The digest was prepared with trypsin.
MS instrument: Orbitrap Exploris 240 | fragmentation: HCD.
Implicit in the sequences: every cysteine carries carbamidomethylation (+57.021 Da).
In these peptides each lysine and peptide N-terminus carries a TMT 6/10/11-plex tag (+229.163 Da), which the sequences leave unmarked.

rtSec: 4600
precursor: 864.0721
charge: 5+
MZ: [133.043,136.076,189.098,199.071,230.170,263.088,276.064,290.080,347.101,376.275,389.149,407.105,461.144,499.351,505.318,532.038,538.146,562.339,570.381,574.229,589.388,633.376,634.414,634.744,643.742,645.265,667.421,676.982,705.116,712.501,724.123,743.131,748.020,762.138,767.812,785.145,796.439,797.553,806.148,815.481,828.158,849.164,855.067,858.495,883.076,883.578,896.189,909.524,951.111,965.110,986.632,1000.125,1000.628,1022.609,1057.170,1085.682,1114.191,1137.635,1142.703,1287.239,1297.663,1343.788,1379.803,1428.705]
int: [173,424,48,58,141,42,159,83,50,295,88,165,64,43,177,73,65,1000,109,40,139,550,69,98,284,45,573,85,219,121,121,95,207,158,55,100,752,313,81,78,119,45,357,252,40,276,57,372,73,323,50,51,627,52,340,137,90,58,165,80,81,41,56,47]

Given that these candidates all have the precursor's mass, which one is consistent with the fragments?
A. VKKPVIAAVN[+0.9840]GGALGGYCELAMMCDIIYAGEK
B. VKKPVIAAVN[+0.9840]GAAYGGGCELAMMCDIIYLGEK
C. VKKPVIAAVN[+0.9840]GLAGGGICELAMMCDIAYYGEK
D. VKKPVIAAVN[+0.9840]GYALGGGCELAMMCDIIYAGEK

Option D.

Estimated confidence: very strong, 99%
Fragment matches: Imm-C(cam) = 133.043, Imm-Y = 136.076, cleaved tag = 230.170, int. MM = 263.088, int. CD = 276.064, int. CE = 290.080, int. GCE = 347.101, y1+ = 376.275, int. CDI = 389.149, int. MCD = 407.105, y2+ = 505.318, b9+++ = 532.038, int. MMCD = 538.146, y3+ = 562.339, b10+++ = 570.381, b11+++ = 589.388, y4+ = 633.376, b12+++ = 643.742, b13+++ = 667.421, b6++ = 676.982, b14+++ = 705.116, b7++ = 712.501, b15+++ = 724.123, b16+++ = 743.131, b8++ = 748.020, b17+++ = 762.138, y5+ = 796.439, b9++ = 797.553, b18+++ = 815.481, b10++ = 855.067, b19+++ = 858.495, b11++ = 883.578, b20+++ = 896.189, y6+ = 909.524, b12++ = 965.110, b13++ = 1000.628, y7+ = 1022.609, b14++ = 1057.170, b15++ = 1085.682, b16++ = 1114.191, y8+ = 1137.635, b17++ = 1142.703, b19++ = 1287.239, y9+ = 1297.663, b20++ = 1343.788, y10+ = 1428.705